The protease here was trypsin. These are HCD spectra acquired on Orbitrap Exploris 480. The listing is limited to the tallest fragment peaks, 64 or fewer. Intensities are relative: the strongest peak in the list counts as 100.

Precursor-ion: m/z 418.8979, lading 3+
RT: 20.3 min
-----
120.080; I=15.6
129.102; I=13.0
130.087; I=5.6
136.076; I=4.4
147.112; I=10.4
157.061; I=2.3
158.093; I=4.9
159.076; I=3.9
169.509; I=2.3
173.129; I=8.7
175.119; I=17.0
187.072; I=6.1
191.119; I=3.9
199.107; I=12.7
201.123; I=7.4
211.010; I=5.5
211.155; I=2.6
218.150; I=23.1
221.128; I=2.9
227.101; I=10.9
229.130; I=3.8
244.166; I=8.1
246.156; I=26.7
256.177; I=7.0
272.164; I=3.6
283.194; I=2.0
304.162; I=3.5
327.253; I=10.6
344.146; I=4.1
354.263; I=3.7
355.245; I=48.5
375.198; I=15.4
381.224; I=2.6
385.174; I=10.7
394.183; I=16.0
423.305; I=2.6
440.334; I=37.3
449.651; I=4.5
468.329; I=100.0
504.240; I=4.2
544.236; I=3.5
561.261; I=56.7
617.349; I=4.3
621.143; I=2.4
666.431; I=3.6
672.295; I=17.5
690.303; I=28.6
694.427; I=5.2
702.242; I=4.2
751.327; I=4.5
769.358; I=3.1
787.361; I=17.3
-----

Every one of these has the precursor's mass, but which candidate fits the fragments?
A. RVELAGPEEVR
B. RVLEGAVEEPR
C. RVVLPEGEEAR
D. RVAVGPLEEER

RVVLPEGEEAR, choice C.

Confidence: firm
Fragment annotation: 120.080 is b2-NH3++, 158.093 is y1-NH3, 159.076 is internal EG-CO, 175.119 is y1, 187.072 is internal EG, 199.107 is internal PE-CO, 227.101 is internal PE, 229.130 is y2-NH3, 246.156 is y2, 256.177 is b2, 283.194 is b5++, 327.253 is a3, 355.245 is b3, 375.198 is y3, 385.174 is y7-H2O++, 394.183 is y7++, 440.334 is a4, 468.329 is b4, 504.240 is y4, 544.236 is y5-NH3, 561.261 is y5, 666.431 is a6, 672.295 is y6-H2O, 690.303 is y6, 694.427 is b6, 769.358 is y7-H2O, 787.361 is y7